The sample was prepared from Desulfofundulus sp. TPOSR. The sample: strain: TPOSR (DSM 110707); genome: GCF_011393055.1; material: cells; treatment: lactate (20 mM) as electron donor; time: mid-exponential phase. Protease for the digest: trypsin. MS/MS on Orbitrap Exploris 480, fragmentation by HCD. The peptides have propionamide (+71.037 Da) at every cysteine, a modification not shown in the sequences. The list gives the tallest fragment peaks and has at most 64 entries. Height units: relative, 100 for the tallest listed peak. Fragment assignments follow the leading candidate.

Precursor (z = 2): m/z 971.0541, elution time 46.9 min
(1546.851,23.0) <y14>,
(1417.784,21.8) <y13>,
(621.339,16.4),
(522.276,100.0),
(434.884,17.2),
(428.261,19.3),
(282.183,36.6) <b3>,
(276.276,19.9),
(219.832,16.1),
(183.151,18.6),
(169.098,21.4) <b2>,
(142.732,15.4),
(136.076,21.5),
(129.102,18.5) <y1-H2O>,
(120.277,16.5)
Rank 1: APILEGAQIAQVIVPFM(ox)K
Certainty: low
Precursor neutral mass: 1940.094 Da